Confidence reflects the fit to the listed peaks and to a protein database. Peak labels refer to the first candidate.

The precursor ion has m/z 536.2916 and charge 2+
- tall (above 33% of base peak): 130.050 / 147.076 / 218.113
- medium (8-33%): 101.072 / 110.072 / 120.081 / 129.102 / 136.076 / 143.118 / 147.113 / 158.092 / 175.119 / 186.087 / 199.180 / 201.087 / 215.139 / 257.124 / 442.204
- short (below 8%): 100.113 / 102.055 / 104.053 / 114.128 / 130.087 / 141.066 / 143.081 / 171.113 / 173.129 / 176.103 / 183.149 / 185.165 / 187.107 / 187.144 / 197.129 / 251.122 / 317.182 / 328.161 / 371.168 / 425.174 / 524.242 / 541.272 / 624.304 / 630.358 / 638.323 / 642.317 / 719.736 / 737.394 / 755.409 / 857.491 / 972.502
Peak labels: 101.072 -> immonium Q, 130.050 -> y1-NH3, 143.118 -> AV-CO internal, 147.076 -> y1, 158.092 -> a2, 171.113 -> AV internal, 186.087 -> b2, 187.144 -> TI-CO internal, 197.129 -> TI-H2O internal, 201.087 -> y2-NH3, 215.139 -> TI internal, 218.113 -> y2, 257.124 -> AGQ internal, 317.182 -> y3, 328.161 -> AGQA internal, 371.168 -> b4, 425.174 -> b5-NH3, 442.204 -> b5, 524.242 -> b6-NH3, 541.272 -> b6, 624.304 -> b7-H2O, 642.317 -> b7, 737.394 -> b8-H2O, 755.409 -> b8
Best candidate: NAGQAVTIVAQ
Confidence in the match: 99%
Not ruled out: -
Chemical formula: C45H78N14O16
Calculated monoisotopic mass: 1070.5720 Da
Cleavages seen: 8 of 10
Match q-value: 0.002
Organism: Mus musculus
Observed mass: 1070.569 Da
Peptide ends: one end was not made by the enzyme
Order not fixed by the main ion series: N1-A2, G3-Q4

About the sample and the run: Organism: Mus musculus. Sample details: material: brain. Peptides were produced with trypsin as the protease. The experiment used Q Exactive as its mass spectrometer.